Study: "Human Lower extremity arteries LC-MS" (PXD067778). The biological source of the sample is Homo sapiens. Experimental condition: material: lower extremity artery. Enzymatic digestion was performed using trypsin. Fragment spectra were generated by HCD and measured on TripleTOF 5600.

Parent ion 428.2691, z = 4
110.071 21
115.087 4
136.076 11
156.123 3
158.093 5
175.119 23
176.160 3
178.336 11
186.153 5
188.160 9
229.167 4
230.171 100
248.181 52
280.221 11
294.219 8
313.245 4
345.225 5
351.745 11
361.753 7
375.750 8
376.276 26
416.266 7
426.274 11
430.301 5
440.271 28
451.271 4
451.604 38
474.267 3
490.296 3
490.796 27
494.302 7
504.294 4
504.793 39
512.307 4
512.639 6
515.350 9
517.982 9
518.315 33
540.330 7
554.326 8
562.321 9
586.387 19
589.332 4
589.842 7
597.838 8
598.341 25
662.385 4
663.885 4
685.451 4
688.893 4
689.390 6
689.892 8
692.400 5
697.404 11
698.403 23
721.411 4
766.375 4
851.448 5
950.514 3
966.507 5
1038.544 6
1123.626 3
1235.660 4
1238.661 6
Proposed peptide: (tmt)-K(tmt)YEEVARK(tmt)
Confidence: 0.99
Modified residues: a TMT 6/10/11-plex tag on the N-terminus, a TMT 6/10/11-plex tag on K1 and a TMT 6/10/11-plex tag on K8
Formula: C69[13C]12H135N16[15N]3O20
Calculated mass: 1709.0444 Da
Backbone bonds with an ion: 7 of 7
Observed mass: 1709.047 Da
Order taken from the database: none
What each peak is:
- cleaved tag, 230.171
- b4 2+, 504.793
- b3 2+, 440.271
- y1, 376.276
- y3-NH3, 586.387
- Imm-Y, 136.076
- y4 2+, 351.745
- y2-NH3, 515.350
- y7 2+, 562.321
- b2 2+, 375.750
- b1 2+, 294.219
- b5 2+, 554.326
- b6 2+, 589.842
- y5 2+, 416.266
- y4-NH3, 685.451
- y7, 1123.626